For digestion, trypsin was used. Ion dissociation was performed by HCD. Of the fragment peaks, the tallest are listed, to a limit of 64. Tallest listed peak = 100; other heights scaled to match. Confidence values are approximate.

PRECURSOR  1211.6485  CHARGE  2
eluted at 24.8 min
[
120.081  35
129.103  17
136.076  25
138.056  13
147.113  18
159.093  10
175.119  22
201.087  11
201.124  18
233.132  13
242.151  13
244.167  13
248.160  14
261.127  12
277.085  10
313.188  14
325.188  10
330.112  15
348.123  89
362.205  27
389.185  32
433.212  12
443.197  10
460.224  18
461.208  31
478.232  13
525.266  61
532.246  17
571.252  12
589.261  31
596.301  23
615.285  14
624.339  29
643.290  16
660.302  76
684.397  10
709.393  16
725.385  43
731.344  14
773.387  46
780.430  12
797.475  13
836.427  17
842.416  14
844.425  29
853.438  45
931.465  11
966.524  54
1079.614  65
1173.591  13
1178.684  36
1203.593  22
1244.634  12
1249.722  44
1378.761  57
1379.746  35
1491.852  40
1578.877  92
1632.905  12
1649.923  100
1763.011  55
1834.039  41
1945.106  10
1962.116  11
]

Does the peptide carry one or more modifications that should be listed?
Yes. Modification entry: oxidation on M3.

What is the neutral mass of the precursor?
By the relation M = (m/z − 1.00728) × 2, M is 2421.282 Da.

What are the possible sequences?
AEM(+15.99)LQALASLEAVLLQTVYNTK
Match probability: 0.99

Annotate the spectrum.
147.11 is y1, 248.16 is y2, 362.21 is y3, 525.27 is y4, 624.34 is y5, 725.39 is y6, 853.44 is y7, 966.52 is y8, 1079.61 is y9, 1178.68 is y10, 1249.72 is y11, 1378.76 is y12, 1491.85 is y13, 1578.88 is y14, 1649.92 is y15, 1763.01 is y16, 1834.04 is y17, 1962.12 is y18, 201.09 is b2, 348.12 is b3, 461.21 is b4, 589.26 is b5, 660.30 is b6, 773.39 is b7, 844.43 is b8, 931.47 is b9, 1173.59 is b11, 1244.63 is b12, 129.10 is y1-H2O, 836.43 is y7-NH3, 1632.91 is y15-NH3, 330.11 is b3-H2O, 443.20 is b4-H2O, 571.25 is b5-H2O, 596.30 is b6-CH4SO, 709.39 is b7-CH4SO, 780.43 is b8-CH4SO, 433.21 is a4, 201.12 is int. SL, 233.13 is int. M(+15.99)L-CO, 242.15 is int. LQ, 261.13 is int. M(+15.99)L, 277.09 is int. EM(+15.99), 313.19 is int. LQA, 389.19 is int. M(+15.99)LQ, 460.22 is int. M(+15.99)LQA, 478.23 is int. TVYN, 136.08 is imm. Y

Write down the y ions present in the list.
y1, y2, y3, y4, y5, y6, y7, y8, y9, y10, y11, y12, y13, y14, y15, y16, y17 and y18.

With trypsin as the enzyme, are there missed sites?
No missed cleavages.

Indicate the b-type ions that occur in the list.
b2, b3, b4, b5, b6, b7, b8, b9, b11 and b12.

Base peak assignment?
m/z 1649.923 = y15; the last 15 residues (ASLEAVLLQTVYNTK), charge 1+.